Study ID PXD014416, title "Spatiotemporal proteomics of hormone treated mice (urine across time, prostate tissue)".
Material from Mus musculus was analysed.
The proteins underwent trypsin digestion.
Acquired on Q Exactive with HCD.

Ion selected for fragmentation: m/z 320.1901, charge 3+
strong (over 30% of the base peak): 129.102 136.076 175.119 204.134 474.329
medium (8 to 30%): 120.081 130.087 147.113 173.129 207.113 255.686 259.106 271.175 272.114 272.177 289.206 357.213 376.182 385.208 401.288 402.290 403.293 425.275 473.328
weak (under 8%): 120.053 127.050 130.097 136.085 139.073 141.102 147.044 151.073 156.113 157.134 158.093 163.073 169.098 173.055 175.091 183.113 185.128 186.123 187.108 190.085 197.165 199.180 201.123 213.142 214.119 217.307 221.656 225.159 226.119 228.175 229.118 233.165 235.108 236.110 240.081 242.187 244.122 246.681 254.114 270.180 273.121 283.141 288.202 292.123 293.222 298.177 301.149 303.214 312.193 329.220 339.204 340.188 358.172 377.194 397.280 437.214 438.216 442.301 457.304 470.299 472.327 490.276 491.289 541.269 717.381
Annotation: y1 at 147.113, y2 at 204.134, y4 at 376.182, y7 at 717.381, b2 at 242.187, b3 at 357.213, b4 at 470.299, y1-18 at 129.102, y1-17 at 130.087, y2-18 at 186.123, y2-17 at 187.108, y3-18 at 301.149, y4-18 at 358.172, b2-17 at 225.159, b3-18 at 339.204, b3-17 at 340.188, b6-17(2+) at 312.193, a3 at 329.220, a4 at 442.301
Best match: IKDLLGN(+0.98)GK
Posterior probability: 0.98
Could also be: n/a
Mods: deamidation on N7 | Formula: C42H75N11O14 | Monoisotopic mass: 957.5495 Da | Precursor error: -1.1 ppm | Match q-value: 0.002 | Taxon: Mus musculus | Precursor neutral mass: 957.548 Da